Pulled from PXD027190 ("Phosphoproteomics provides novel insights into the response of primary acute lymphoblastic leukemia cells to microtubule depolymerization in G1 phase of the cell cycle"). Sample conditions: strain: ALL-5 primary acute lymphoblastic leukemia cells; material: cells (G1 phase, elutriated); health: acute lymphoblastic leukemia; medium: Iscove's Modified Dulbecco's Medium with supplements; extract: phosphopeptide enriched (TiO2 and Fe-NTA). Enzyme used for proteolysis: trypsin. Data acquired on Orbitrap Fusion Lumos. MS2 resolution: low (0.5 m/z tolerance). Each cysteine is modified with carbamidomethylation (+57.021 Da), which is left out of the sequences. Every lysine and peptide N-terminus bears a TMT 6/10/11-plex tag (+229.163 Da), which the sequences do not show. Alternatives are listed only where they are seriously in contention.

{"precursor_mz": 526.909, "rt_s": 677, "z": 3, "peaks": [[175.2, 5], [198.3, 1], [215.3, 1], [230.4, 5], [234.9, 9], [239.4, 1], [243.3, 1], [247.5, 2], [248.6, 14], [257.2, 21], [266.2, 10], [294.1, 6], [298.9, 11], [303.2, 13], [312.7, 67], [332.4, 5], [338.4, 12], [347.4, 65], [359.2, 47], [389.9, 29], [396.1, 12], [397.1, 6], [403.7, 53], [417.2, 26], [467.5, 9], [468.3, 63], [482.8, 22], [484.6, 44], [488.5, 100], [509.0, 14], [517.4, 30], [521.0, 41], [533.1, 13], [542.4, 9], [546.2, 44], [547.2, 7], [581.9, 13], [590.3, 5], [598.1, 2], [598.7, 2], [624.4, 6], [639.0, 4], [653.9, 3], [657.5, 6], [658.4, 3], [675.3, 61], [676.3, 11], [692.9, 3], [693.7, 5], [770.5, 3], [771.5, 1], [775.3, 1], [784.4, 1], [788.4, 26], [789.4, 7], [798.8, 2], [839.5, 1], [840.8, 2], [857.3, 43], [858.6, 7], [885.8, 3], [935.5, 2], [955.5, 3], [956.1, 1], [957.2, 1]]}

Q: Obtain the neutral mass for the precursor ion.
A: Subtract 1.00728 from the m/z and multiply the result by 3: 1577.705 Da.

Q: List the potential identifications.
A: EHQS(+79.97)LEENQR
Posterior probability: 0.99

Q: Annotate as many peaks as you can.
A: 175.2 is y1, 248.6 is b2++, 303.2 is y2, 312.7 is b3++, 338.4 is y5++, 347.4 is b4-H3PO4++, 359.2 is b1, 396.1 is b4++, 403.7 is b5-H3PO4++, 417.2 is y3, 468.3 is a2 or b6-H3PO4++, 517.4 is b6++, 521.0 is p-H2O+++, 533.1 is b7-H3PO4++ or y8-H2O++, 542.4 is y8++, 546.2 is y4, 547.2 is y4 13C, 581.9 is b7++, 590.3 is b8-H3PO4++, 624.4 is b3, 639.0 is b8++, 653.9 is b9-H3PO4++, 675.3 is y5, 676.3 is y5 13C, 788.4 is y6, 789.4 is y6 13C, 935.5 is b6-H3PO4, 955.5 is y7

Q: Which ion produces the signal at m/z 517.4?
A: The identity of the m/z 517.4 peak is b6++: the first 6 residues (EHQSLE), charge 2+.

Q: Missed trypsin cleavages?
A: Missed cleavages: none.